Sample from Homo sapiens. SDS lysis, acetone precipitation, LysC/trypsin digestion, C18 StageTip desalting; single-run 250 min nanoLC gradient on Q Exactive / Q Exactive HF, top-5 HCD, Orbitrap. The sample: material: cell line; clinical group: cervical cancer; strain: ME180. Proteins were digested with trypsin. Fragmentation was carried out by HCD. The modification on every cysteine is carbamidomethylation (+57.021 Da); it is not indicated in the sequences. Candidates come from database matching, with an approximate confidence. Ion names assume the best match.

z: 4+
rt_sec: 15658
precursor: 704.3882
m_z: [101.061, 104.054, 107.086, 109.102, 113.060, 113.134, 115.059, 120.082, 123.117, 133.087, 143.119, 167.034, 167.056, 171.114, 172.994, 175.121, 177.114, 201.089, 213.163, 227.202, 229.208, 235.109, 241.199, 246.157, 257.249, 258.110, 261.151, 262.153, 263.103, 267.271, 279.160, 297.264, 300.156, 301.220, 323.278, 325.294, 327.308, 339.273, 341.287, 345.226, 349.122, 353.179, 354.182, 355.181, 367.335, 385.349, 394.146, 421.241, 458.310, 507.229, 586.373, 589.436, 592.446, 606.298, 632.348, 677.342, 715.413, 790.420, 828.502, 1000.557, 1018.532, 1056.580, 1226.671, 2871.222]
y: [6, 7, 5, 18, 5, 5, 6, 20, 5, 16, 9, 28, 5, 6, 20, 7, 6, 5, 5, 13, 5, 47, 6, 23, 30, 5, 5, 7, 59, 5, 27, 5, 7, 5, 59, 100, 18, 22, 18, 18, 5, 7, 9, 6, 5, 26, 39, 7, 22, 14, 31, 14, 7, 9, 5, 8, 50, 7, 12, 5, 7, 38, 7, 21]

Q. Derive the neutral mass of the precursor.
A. M = (m/z − 1.00728) × 4 = 2813.524 Da.

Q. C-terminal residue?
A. Arginine, symbol R.

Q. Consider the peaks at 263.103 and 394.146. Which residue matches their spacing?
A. The peaks are 131.043 apart, matching methionine (M) with residue mass 131.040.

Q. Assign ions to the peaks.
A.
mz,ion
104.05,imm. M
120.08,imm. F
143.12,internal-VA-CO
171.11,internal-VA
175.12,y1
201.09,internal-AE
213.16,internal-IV
235.11,a2
246.16,y2
258.11,internal-EQ
263.10,b2
300.16,internal-ALD
345.23,y3
394.15,b3
458.31,y4
507.23,b4
586.37,y5
606.30,b5
677.34,b6
715.41,y6
790.42,b7
828.50,y7
1018.53,b9
1056.58,y10

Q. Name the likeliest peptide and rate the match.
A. DFMIVALDLLSGLAEGLGGNIEQLVAR (near certain, 99%)